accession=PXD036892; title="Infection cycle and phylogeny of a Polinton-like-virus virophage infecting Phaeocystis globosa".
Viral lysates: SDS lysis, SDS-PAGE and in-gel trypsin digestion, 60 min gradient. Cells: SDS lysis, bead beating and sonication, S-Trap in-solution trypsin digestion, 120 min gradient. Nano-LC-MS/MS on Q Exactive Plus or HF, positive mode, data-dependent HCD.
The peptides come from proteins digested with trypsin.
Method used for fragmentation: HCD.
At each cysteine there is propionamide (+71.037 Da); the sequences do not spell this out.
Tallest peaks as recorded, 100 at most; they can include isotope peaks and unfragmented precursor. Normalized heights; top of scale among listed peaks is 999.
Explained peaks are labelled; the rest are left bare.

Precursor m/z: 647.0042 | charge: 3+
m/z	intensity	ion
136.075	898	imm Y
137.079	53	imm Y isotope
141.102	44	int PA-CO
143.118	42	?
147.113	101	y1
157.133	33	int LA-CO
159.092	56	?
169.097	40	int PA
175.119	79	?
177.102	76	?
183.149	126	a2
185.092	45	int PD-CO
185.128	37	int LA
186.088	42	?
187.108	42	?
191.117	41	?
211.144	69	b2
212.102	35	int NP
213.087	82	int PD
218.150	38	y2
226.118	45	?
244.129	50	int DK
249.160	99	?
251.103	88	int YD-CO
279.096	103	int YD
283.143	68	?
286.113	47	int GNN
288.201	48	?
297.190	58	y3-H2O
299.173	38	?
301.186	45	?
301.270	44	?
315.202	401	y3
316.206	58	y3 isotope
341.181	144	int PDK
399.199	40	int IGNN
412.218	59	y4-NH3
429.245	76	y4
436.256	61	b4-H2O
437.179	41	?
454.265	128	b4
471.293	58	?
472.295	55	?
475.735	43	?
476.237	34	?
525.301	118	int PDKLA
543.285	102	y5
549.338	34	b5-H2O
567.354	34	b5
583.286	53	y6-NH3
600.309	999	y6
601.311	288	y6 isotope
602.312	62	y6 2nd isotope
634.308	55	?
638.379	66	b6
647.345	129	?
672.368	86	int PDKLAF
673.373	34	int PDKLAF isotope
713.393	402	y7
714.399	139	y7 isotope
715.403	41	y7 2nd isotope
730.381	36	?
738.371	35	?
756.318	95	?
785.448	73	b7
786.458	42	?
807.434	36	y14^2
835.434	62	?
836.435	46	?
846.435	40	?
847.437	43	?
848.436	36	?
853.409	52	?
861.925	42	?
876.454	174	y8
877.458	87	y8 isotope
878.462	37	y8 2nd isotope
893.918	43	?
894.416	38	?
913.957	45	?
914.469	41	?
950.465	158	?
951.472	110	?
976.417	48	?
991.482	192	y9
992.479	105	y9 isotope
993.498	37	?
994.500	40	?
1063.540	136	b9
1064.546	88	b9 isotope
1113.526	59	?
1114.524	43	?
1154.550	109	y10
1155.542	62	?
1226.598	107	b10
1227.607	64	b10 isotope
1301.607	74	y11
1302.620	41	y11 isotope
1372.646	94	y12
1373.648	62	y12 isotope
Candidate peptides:
  IPDKLAFYDYIGNNPAK, confident, 99%
Modified residues: none; Molecular formula: C91H135N21O26; Calculated monoisotopic mass: 1937.9887 Da; Mass error: +1.1 ppm; Cleavages seen: 15 of 16; Neutral mass: 1937.991 Da; Stretches of unproven order: I1-P2